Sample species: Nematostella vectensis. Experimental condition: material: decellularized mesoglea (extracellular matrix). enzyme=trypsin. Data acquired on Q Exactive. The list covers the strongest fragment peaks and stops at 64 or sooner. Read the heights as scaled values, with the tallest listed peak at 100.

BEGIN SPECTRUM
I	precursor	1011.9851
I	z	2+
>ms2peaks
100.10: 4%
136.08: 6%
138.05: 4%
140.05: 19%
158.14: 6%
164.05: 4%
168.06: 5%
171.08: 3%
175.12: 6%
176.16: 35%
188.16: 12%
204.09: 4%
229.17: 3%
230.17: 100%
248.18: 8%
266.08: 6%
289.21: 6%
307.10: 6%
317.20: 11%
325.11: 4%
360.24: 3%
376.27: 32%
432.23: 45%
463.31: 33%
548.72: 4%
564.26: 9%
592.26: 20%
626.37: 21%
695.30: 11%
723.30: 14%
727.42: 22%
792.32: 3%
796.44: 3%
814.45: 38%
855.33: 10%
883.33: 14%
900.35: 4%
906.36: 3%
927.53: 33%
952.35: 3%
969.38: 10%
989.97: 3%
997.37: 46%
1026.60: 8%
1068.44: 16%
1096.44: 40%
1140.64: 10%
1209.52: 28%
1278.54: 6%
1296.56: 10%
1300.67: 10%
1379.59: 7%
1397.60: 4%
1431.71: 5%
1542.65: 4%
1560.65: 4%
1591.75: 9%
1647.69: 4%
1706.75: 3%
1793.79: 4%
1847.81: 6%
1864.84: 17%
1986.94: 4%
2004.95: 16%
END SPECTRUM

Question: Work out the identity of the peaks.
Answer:
230.17	cleaved tag
997.37	b6
432.23	b2
1096.44	b7
814.45	y5
927.53	y6
463.31	y2
376.27	y1
1209.52	b8
727.42	y4
626.37	y3
592.26	b3
1068.44	a7
723.30	b4
883.33	b5
317.20	b1
695.30	a4
855.33	a5
1140.64	y8
1300.67	y9
1296.56	b9
969.38	a6
1591.75	y11
564.26	a3
1026.60	y7
1379.59	b10-H2O
136.08	immonium Y
289.21	a1
1278.54	b9-H2O
1431.71	y10
1647.69	b12
1397.60	b10
1560.65	b11
1542.65	b11-H2O
796.44	y5-H2O

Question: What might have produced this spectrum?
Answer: (+229.16)-SDC(+57.02)MC(+57.02)NVLSTYSK(+229.16)
Estimated confidence: 99%

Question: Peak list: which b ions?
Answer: b1, b2, b3, b4, b5, b6, b7, b8, b9, b10, b11 and b12.

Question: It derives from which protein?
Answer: Uncharacterized protein (NEMVEDRAFT_v1g203270, A7RWN6), residues 725 to 737; the same sequence is also encoded elsewhere (other genes: 1).

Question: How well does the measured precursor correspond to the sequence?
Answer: Expected m/z 1011.9886; deviation -3.4 ppm.